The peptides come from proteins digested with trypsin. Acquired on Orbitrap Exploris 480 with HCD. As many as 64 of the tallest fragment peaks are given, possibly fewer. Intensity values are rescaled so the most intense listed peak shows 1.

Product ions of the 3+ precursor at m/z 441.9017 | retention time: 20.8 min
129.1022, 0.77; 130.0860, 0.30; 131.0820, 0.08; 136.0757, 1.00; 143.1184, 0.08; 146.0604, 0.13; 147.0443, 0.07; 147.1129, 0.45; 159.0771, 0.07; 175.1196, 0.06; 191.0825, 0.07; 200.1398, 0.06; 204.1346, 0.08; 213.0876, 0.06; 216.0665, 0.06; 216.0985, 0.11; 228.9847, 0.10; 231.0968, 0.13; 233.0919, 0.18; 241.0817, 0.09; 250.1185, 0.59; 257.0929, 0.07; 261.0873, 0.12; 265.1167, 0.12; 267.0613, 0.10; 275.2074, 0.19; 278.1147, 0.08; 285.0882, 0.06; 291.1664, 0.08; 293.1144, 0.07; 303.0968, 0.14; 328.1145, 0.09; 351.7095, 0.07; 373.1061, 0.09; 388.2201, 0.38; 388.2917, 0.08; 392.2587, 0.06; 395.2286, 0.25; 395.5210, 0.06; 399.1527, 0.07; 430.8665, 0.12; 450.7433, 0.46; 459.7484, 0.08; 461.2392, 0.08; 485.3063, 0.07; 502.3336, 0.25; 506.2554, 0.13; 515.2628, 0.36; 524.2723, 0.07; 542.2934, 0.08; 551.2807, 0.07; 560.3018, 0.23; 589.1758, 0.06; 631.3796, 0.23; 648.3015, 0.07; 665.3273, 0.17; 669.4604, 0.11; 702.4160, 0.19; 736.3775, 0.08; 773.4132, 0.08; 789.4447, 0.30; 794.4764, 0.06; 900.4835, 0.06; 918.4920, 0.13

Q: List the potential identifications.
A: KSTGSVVNYPSGK
Reliability: firm, 99%
Other contenders: nothing close

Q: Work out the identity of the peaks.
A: 136.0757 (imm Y); 129.1022 (y1-H2O); 147.1129 (y1); 388.2201 (y4); 130.0860 (y1-NH3); 560.3018 (b6); 665.3273 (y6); 204.1346 (y2); 542.2934 (b6-H2O); 461.2392 (b5); 773.4132 (b8); 291.1664 (y3); 551.2807 (y5); 648.3015 (y6-NH3)

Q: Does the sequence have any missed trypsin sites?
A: No cut occurred after K1, so the count is 1.

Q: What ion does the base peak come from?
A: Ion imm Y is the peak at m/z 136.0757: the immonium ion of tyrosine.

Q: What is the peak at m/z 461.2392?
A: Identity of m/z 461.2392: b5 - the first 5 residues (KSTGS), charge 1+.